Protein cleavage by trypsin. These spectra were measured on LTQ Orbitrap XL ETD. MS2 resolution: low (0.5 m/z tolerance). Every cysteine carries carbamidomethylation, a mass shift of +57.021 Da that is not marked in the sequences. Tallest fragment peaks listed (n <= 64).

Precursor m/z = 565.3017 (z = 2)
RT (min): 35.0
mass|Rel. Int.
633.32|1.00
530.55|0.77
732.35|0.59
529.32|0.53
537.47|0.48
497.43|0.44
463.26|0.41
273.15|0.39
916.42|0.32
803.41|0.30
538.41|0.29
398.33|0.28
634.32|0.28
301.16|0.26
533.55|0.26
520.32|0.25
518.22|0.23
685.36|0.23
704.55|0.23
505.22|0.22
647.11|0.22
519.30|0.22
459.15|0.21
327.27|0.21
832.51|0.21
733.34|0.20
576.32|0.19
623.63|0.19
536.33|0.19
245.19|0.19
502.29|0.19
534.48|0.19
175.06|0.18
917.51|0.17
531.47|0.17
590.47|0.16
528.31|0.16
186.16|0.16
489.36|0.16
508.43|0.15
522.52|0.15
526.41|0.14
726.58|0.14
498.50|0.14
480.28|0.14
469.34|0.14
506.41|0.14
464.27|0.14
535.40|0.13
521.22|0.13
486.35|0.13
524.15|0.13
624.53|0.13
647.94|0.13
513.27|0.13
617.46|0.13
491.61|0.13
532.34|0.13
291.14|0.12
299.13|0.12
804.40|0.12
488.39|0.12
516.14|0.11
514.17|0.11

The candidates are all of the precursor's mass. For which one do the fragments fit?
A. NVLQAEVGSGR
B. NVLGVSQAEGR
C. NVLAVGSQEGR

Option: C; peptide: NVLAVGSQEGR.

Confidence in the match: firm
Peak labels: y(6) at 633.32 | y(7) at 732.35 | b(5) at 497.43 | y(9) at 916.42 | y(8) at 803.41 | b(4) at 398.33 | y(6)+i at 634.32 | b(3) at 327.27 | y(7)+i at 733.34 | y(5) at 576.32 | b(6)-18 at 536.33 | y(1) at 175.06 | y(9)+i at 917.51 | a(2) at 186.16 | y(4) at 489.36 | y(10)^2 at 508.43 | b(5)+i at 498.50 | b(5)-17 at 480.28 | a(3) at 299.13 | y(8)+i at 804.40